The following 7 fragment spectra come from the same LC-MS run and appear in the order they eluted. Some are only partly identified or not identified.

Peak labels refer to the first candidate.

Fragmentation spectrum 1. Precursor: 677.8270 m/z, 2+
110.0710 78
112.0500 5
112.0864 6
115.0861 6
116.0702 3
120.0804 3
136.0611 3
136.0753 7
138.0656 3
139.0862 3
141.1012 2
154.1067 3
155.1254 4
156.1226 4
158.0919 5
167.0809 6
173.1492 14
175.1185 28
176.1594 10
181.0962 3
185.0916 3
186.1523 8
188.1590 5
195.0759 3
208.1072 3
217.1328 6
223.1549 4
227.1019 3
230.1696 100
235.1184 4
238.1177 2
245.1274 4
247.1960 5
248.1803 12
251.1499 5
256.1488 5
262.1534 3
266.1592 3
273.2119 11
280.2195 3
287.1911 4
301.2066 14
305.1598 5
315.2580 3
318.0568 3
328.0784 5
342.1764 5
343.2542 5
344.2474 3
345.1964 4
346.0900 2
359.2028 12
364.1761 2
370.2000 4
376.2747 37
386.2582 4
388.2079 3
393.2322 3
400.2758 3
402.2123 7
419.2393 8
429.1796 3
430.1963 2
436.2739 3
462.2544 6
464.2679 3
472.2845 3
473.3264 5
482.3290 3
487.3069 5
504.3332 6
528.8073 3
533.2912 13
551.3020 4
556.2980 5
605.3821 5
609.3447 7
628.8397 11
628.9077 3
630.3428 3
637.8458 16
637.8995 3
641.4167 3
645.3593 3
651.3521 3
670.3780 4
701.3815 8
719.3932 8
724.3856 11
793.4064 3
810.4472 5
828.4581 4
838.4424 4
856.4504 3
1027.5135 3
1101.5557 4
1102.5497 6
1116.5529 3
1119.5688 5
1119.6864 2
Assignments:
y1 175.12
y3 419.24
y4 556.30
y6 724.39
b1 301.21
b2 464.27
y1-17 158.09
y2-17 305.16
y3-17 402.21
y7-98 793.41
b3-98 533.29
b4-98 630.34
b5-98 701.38
b6-98 838.44
a1 273.21
a2 436.27
p-98(2+) 628.84
immonium H 110.07
immonium R-17 112.09
immonium F 120.08
immonium Y 136.08
cleaved tag 230.17
What it could be:
1. [+229.1629]-AYS[+79.9663]PAHPFR: very strong
Bond coverage: 6 of 8
Residues the ladder does not order: P4-A5, P7-F8

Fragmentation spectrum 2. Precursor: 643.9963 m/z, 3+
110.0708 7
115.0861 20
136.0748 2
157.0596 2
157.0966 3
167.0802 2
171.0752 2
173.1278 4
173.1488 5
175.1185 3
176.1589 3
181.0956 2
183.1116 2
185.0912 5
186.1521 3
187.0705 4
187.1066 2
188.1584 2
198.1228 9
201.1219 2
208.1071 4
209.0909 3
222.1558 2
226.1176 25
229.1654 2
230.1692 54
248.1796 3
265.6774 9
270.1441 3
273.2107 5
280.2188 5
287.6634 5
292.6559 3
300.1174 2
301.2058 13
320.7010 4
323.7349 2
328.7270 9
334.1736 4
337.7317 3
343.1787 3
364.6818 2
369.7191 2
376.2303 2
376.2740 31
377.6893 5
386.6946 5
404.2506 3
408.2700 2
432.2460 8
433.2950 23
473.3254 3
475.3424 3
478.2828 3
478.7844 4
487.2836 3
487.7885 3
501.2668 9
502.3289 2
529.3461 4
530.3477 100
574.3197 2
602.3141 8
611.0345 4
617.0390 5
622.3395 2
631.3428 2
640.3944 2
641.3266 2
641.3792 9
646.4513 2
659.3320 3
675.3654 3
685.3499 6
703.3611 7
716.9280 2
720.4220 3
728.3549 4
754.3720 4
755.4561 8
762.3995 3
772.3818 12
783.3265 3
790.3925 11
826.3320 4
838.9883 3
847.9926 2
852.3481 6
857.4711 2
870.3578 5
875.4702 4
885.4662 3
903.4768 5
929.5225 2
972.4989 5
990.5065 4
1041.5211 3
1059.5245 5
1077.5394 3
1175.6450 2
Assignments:
y1 376.27
y2 433.30
y3 530.35
y3(2+) 265.68
y5 755.46
y7 929.52
b1 301.21
b2 432.25
y4-18 640.39
y4-17 641.38
y5-17(2+) 369.72
b3-98 501.27
b4-98 602.31
b5-98 703.36
b5-18 783.33
b6-98 790.39
b6-18 870.36
b7-98 903.48
b8-98 990.51
b9-98 1077.54
a1 273.21
a2 404.25
internal-SP-28 157.10
internal-SP-18 167.08
internal-SI-28 173.13
internal-SI-18 183.11
internal-SP 185.09
internal-PQ-28 198.12
internal-SI 201.12
internal-PQ 226.12
cleaved tag 230.17
What it could be:
1. [+229.1629]-AMS[+79.9663]TTSISSPQPGK[+229.1629]: moderate
2. [+229.1629]-AMST[+79.9663]TSISSPQPGK[+229.1629]: very weak

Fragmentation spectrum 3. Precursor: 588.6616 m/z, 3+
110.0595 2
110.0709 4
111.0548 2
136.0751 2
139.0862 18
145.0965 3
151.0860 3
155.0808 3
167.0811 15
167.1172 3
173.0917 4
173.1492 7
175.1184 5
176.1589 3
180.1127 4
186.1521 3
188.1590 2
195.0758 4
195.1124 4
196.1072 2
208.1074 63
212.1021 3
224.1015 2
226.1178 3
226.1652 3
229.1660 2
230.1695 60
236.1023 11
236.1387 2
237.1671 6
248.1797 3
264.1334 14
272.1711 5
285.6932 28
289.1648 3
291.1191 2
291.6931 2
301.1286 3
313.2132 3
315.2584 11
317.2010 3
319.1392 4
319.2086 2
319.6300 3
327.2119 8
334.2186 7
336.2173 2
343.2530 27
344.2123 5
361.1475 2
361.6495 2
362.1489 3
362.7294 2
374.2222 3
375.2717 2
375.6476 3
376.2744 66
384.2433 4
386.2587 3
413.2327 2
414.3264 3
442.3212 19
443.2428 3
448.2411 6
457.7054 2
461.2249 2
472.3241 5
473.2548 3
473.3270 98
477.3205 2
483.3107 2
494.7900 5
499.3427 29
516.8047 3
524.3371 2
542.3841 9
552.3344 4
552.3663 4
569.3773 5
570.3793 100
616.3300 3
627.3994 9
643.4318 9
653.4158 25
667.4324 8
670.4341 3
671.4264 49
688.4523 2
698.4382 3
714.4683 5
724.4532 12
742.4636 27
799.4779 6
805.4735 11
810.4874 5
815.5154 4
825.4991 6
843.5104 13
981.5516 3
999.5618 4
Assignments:
y1 376.27
y2 473.33
y2(2+) 237.17
y3(2+) 285.69
y4 667.43
y4(2+) 334.22
b1 343.25
b2 442.32
b3 499.34
b4 570.38
b5 671.43
b6 742.46
b7 843.51
b4-18 552.37
b5-18 653.42
b6-18 724.45
b7-18 825.50
b9-98 999.56
a1 315.26
a2 414.33
a4 542.38
a5 643.43
a6 714.47
a7 815.52
internal-AT-28 145.10
internal-AT-18 155.08
internal-PP-28 167.12
internal-AT 173.09
internal-PP 195.11
cleaved tag 230.17
What it could be:
1. [+229.1629]-LVGATATSS[+79.9663]PPPK[+229.1629]: strong
2. [+229.1629]-LVGATATS[+79.9663]SPPPK[+229.1629]: very weak
Bond coverage: 11 of 12
Residues the ladder does not order: S8-S9

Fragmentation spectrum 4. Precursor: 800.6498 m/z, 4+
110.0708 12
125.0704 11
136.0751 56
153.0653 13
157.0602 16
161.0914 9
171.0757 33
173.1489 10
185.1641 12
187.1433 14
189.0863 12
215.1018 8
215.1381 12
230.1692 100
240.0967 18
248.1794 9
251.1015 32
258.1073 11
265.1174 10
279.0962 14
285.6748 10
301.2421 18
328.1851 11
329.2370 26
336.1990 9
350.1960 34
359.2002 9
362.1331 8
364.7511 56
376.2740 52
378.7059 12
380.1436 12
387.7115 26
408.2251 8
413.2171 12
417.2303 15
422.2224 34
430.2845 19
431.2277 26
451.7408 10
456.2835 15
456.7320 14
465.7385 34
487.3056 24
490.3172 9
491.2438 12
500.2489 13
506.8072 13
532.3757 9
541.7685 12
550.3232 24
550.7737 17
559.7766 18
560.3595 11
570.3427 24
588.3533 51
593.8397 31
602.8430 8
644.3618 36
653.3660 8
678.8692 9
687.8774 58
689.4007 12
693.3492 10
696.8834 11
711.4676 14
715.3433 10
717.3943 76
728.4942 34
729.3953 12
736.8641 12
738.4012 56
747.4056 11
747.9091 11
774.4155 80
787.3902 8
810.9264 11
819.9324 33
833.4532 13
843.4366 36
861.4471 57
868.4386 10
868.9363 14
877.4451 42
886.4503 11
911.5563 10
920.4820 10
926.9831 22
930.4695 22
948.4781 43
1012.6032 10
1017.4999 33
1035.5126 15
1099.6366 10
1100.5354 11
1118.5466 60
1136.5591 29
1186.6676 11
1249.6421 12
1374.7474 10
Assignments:
y1 376.27
y2 532.38
y4 728.49
y4(2+) 364.75
y11(2+) 693.35
y12(2+) 736.86
y13(2+) 787.39
b1 329.24
b2 430.28
b3 487.31
b4 588.35
b5 717.39
b6 774.42
b7 861.45
b8 948.48
b9 1035.51
b10 1136.56
b11 1249.64
y4-17 711.47
y7-98 911.56
y7-98(2+) 456.28
y8-98 1012.60
y8-98(2+) 506.81
y9-98 1099.64
y9-98(2+) 550.32
y10-98 1186.67
y10-98(2+) 593.84
y11-98(2+) 644.36
y12-98 1374.75
y12-98(2+) 687.88
y13-98(2+) 738.40
y14-98(2+) 819.93
y15-98(2+) 877.45
y16-98(2+) 926.98
b4-18 570.34
b7-18 843.44
b8-18 930.47
b9-18 1017.50
b10-18 1118.55
a1 301.24
a4 560.36
a5 689.40
a7 833.45
a8 920.48
internal-ST-28 161.09
internal-ST-18 171.08
internal-TL-28 187.14
internal-ST 189.09
internal-VD 215.10
internal-TL 215.14
internal-DY-28 251.10
internal-YT 265.12
internal-DY 279.10
internal-LVD 328.19
internal-DYT-18 362.13
internal-DYT 380.14
immonium Y 136.08
cleaved tag 230.17
What it could be:
1. [+229.1629]-VTGTEGSSSTLVDYTSTSSTGGS[+79.9663]PVRK[+229.1629]: very strong
Bond coverage: 17 of 26
Residues the ladder does not order: V12-Y14, T17-S23, P24-V25

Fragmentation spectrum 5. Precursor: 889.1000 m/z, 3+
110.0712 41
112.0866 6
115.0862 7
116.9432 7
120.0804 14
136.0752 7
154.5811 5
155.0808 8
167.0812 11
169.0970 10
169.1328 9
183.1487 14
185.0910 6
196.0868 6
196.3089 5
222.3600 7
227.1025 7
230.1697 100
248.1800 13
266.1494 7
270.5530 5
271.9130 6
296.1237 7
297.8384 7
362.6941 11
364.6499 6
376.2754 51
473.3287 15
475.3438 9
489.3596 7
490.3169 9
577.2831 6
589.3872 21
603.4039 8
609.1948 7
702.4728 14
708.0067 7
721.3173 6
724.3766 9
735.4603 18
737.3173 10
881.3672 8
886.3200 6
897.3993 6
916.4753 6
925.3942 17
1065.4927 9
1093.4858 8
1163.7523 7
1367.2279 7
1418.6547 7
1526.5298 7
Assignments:
y1 376.28
y2 475.34
y4 735.46
y5 916.48
b3 577.28
b4 737.32
b6 925.39
b8 1093.49
b11-18 1418.65
a6 897.40
a8 1065.49
immonium F 120.08
immonium Y 136.08
cleaved tag 230.17
What it could be:
1. [+229.1629]-ESMC[+57.0215]STPAFPVSPET[+79.9663]PYVK[+229.1629]: strong
2. [+229.1629]-ESMC[+57.0215]STPAFPVS[+79.9663]PETPYVK[+229.1629]: very weak
Bond coverage: 8 of 18
Residues the ladder does not order: E1-M3, S5-T6, P7-A8, F9-E14, P16-Y17

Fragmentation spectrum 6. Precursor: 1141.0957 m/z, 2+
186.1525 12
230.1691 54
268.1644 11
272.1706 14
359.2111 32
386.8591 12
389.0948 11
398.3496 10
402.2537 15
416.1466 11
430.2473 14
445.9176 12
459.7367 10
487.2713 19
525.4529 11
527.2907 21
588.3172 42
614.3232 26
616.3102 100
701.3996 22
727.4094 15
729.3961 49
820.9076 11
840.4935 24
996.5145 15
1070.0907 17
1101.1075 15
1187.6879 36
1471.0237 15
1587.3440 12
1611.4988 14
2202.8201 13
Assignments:
y2 272.17
y5 527.29
y6 614.32
y7 727.41
y8 840.49
y11 1187.69
b1 359.21
b2 430.25
b3 487.27
b4 616.31
b5 729.40
b8-98 996.51
a2 402.25
a4 588.32
a5 701.40
cleaved tag 230.17
What it could be:
1. [+229.1629]-EAGELPTS[+79.9663]PLHLLSPGTPR: strong
2. [+229.1629]-EAGELPT[+79.9663]SPLHLLSPGTPR: very weak
Bond coverage: 11 of 18
Residues the ladder does not order: P6-S8, P9-H11, P15-T17, P18-R19

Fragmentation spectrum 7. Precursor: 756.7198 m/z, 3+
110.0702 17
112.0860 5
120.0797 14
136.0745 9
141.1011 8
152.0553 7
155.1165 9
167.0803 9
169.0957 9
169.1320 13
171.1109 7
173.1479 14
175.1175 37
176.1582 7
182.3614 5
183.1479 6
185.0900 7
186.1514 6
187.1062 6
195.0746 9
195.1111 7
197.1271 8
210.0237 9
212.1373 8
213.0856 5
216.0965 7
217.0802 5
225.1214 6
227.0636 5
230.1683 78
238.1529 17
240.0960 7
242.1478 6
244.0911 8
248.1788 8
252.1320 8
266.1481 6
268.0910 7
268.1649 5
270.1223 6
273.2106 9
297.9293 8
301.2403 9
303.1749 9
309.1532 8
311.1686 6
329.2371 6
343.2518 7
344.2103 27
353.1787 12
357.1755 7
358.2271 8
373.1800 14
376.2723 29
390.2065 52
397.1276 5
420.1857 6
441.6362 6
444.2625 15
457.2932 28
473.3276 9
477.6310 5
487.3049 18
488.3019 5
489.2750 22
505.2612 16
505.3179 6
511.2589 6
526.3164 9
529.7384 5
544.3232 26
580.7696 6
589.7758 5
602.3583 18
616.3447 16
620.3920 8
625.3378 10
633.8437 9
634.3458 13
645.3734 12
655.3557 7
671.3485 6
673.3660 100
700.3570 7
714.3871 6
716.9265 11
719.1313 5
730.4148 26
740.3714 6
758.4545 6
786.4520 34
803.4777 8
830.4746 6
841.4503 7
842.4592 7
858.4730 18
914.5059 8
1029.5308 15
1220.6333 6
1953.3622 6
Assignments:
y1 175.12
y2 303.17
y3 390.21
y4 489.28
y5 602.36
y6 730.41
y7 858.47
b1 344.21
b2 457.29
b3 544.32
b4 673.37
b5 786.45
b6 914.51
b7 1029.53
y3-17 373.18
y7-17 841.45
b3-18 526.32
b4-18 655.36
a4 645.37
a5 758.45
internal-LQD 357.18
immonium R-17 112.09
cleaved tag 230.17
What it could be:
1. [+229.1629]-NLSELQDTS[+79.9663]LQQLVSQR: moderate
2. [+229.1629]-NLSELQDT[+79.9663]SLQQLVSQR: very weak

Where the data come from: Taxonomy: Homo sapiens. The study asks how pancreatic cancer cells adapt to pharmacologic inhibition of the amino acid transporter LAT1. MIA PaCa-2 cells were treated with the LAT1 inhibitor JPH203, and a second experiment combined it with the AKT inhibitor MK-2206. Each experiment is one TMT-multiplexed set: the phosphoproteomics set was enriched by IMAC and run as several fractions, and the combination set was run as two runs. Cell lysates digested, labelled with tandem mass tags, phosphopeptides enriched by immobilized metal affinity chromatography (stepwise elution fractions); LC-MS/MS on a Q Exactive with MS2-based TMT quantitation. The enzyme used for digestion was trypsin. Source instrument: Q Exactive.